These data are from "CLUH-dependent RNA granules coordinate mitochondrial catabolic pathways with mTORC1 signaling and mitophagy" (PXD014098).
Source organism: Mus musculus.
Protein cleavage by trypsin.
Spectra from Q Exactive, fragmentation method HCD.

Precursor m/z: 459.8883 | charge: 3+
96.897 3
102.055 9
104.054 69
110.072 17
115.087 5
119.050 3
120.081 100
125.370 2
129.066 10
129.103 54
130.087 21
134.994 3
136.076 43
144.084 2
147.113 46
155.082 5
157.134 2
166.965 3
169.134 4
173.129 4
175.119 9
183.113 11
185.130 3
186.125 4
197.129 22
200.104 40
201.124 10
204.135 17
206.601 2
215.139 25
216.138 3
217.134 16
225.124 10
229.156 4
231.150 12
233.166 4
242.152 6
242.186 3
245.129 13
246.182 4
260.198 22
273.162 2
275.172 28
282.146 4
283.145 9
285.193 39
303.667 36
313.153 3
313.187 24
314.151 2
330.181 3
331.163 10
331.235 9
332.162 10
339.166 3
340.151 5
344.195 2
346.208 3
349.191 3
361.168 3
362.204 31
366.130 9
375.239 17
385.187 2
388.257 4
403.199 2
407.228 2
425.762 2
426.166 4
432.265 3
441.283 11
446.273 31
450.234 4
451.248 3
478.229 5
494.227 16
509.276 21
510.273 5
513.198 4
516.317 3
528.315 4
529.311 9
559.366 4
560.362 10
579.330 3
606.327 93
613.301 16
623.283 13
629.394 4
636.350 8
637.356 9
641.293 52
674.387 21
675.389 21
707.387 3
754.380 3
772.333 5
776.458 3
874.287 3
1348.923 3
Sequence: KSDYFMPFSAGK
Est. probability: 99%
Modifications: none
Calculated mass: 1376.6435 Da
Mass error: -0.3 ppm
Bond coverage: 10 of 11
Source protein: Cytochrome P450, family 2, subfamily c, polypeptide 68 (Cyp2c68, K7N6C2)
Organism: Mus musculus
Precursor neutral mass: 1376.643 Da
Annotated peaks:
  104.05 immonium M
  120.08 immonium F
  129.07 AG internal
  129.10 y1-H2O
  130.09 y1-NH3
  136.08 immonium Y
  147.11 y1
  186.13 y2-H2O
  204.14 y2
  216.14 b2
  217.13 PF-CO internal
  245.13 PF internal
  275.17 y3
  303.67 y6++
  313.15 b3-H2O
  314.15 PFS-H2O internal
  331.16 b3
  332.16 PFS internal
  344.20 y4-H2O
  362.20 y4
  366.13 SDY internal
  403.20 PFSA internal
  426.17 DYF internal
  494.23 b4
  509.28 y5
  513.20 SDYF internal
  606.33 y6
  613.30 a5
  623.28 b5-H2O
  641.29 b5
  772.33 b6